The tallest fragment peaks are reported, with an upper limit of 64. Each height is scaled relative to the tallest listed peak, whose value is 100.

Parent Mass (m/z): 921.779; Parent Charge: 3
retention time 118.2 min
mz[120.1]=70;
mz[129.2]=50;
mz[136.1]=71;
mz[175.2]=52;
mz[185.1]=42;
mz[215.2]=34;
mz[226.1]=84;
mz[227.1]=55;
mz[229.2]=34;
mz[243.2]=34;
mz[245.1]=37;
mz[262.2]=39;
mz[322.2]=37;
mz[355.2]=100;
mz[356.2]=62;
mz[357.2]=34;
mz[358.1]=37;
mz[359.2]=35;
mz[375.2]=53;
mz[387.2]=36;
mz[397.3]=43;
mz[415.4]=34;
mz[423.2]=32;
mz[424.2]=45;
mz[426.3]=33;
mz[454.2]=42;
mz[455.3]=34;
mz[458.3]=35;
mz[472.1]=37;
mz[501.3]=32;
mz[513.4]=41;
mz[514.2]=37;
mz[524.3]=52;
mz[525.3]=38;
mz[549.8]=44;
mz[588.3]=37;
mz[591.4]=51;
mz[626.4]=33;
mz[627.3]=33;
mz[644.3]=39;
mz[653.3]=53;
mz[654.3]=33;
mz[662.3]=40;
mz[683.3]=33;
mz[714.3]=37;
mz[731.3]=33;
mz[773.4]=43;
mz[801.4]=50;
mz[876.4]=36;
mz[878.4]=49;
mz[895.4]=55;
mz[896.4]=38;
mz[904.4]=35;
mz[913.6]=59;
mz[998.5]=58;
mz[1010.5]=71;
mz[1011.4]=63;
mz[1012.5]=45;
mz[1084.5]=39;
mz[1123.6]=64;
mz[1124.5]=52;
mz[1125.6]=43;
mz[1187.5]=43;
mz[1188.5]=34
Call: [Carbamyl]-AHYVLM[Oxidation]NVEAPQEVIDELETTFR (likely)
Observed mass: 2762.315 Da
Identified fragments: 120.1 (Imm-F) | 136.1 (Imm-Y) | 175.2 (y1) | 322.2 (y2) | 387.2 (a3) | 423.2 (y3) | 524.3 (y4) | 627.3 (b5) | 653.3 (y5) | 895.4 (y7) | 896.4 (y7 isotope) | 1010.5 (y8) | 1123.6 (y9) | 1124.5 (y9 isotope) | 1187.5 (b10) | 1188.5 (b10 isotope)

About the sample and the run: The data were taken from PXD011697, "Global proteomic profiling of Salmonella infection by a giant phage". The sample: organism: Salmonella enterica serovar Typhimurium; material: cells; medium: M9CA medium with glucose. The proteins underwent trypsin digestion. Instrument of acquisition: Orbitrap Fusion Lumos. The fragment scans are low resolution (about ±0.5 m/z).